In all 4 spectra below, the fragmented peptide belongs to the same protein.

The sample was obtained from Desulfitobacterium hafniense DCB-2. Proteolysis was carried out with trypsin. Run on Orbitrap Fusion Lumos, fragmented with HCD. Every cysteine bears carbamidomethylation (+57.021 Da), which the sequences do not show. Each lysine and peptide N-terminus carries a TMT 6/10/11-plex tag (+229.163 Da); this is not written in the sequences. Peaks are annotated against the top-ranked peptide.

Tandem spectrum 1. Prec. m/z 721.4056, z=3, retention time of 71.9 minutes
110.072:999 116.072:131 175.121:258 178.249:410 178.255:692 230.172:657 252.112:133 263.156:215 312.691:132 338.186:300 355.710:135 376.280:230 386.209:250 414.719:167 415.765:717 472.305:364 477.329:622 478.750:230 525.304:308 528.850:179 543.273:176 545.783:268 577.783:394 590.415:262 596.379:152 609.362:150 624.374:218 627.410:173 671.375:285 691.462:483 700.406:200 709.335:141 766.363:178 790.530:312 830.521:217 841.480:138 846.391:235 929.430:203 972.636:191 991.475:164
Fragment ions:
- 175.121: y1
- 338.186: y2
- 709.335: y6
- 846.391: y7
- 830.521: b4
- 415.765: b4²⁺
- 472.305: b5²⁺
- 528.850: b6²⁺
- 929.430: y8-CH4SO
- 110.072: H immonium
- 230.172: cleaved tag
Peptide matches:
  KGADILLM[+15.9949]HNAGEYR 99%

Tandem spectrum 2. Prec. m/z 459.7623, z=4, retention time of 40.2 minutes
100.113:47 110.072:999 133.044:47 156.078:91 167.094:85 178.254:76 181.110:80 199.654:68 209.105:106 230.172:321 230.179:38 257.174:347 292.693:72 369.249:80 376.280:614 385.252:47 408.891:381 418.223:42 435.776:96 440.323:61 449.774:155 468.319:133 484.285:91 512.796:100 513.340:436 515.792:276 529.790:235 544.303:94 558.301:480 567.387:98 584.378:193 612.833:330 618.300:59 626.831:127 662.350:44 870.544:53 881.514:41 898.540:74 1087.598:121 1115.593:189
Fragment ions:
- 376.280: y1
- 513.340: y2
- 257.174: y2²⁺
- 584.378: y3
- 292.693: y3²⁺
- 385.252: b5²⁺
- 898.540: b6
- 449.774: b6²⁺
- 529.790: b7²⁺
- 1115.593: b8
- 558.301: b8²⁺
- 626.831: b9²⁺
- 418.223: b9³⁺
- 662.350: b10²⁺
- 618.300: y9-NH3²⁺
- 468.319: b2-NH3
- 567.387: b3-NH3
- 881.514: b6-NH3
- 870.544: a6
- 1087.598: a8
- 181.110: int(HA-CO)
- 209.105: int(HA)
- 110.072: H immonium
- 133.044: C(cam) immonium
- 230.172: cleaved tag
Peptide matches:
  RVVQGECGHAHK 99%

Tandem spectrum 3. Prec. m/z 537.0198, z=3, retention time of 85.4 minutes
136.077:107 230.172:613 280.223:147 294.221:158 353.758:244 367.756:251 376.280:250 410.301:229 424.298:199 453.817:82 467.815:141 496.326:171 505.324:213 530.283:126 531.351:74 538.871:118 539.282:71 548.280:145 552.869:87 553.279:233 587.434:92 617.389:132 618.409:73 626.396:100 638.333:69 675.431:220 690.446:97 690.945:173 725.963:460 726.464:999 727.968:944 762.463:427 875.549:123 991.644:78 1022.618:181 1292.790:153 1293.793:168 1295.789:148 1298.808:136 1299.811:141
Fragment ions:
- 376.280: y1
- 505.324: y2
- 618.409: y3
- 675.431: y4
- 762.463: y5
- 875.549: y6
- 1022.618: y7
- 587.434: b1
- 294.221: b1²⁺
- 367.756: b2²⁺
- 424.298: b3²⁺
- 467.815: b4²⁺
- 991.644: b5
- 496.326: b5²⁺
- 552.869: b6²⁺
- 617.389: b7²⁺
- 230.172: cleaved tag
Peptide matches:
  KFLSGLEK 99%

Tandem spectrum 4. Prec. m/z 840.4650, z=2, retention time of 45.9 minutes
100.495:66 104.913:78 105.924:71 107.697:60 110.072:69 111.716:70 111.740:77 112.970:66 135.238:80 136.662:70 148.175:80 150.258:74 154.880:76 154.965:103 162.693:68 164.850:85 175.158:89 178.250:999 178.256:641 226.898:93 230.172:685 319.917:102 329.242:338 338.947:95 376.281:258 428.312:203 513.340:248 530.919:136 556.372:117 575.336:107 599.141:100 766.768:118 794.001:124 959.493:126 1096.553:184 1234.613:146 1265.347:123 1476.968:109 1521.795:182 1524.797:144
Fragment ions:
- 376.281: y1
- 513.340: y2
- 329.242: b1
- 428.312: b2
- 556.372: b3
- 959.493: b7
- 1096.553: b8
- 1234.613: y9-H2O
- 110.072: H immonium
- 230.172: cleaved tag
Peptide matches:
  VVQGECGHAHK 99%

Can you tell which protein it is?
4Fe-4S ferredoxin (Dhaf_0249, B8G0P8).

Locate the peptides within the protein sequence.
KFLSGLEK (80-87), KGADILLMHNAGEYR (264-278), RVVQGECGHAHK (339-350), VVQGECGHAHK (340-350).

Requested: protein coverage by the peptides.
Of 537 residues, they cover 35 (7%).